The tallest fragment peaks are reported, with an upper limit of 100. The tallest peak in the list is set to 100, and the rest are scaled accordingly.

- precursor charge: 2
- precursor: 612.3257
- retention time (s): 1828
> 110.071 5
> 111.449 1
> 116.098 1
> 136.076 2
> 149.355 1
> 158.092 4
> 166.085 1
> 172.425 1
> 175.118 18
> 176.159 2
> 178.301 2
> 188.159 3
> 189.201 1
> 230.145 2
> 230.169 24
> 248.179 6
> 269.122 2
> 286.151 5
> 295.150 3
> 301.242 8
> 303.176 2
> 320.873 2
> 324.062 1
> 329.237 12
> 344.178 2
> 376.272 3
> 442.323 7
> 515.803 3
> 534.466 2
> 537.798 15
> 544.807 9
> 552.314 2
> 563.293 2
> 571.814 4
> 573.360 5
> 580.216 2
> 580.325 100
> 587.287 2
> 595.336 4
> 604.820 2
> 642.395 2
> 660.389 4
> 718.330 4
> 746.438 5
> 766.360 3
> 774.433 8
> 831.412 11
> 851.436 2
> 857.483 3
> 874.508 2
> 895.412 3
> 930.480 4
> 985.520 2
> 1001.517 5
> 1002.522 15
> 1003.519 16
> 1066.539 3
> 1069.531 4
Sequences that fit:
  [+229.1629]-VLMSNM[+15.9949]QR	99%
Molecular formula: C47[13C]4H91N14[15N]O15S2 | Precursor mass error: +0.3 ppm | Backbone bonds with an ion: 7 of 7 | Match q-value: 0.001 | Neutral mass: 1222.637 Da
Fragment annotation: 175.118 -> y1 | 303.176 -> y2 | 895.412 -> y7 | 329.237 -> b1 | 442.323 -> b2 | 573.360 -> b3 | 660.389 -> b4 | 774.433 -> b5 | 158.092 -> y1-NH3 | 286.151 -> y2-NH3 | 587.287 -> y5-CH4SO | 718.330 -> y6-CH4SO | 831.412 -> y7-CH4SO | 301.242 -> a1 | 746.438 -> a5 | 580.325 -> p-CH4SO²⁺ | 230.169 -> cleaved tag

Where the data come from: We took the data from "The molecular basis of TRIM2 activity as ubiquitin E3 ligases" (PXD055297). Species listed for the study: Homo sapiens and Mus musculus. Recorded for this sample: method: TMT isobaric labelling, high pH reversed-phase fractionation, nanoLC-MS/MS DDA; fraction: fraction 3. Protein digestion was performed with trypsin. Dissociation method: HCD.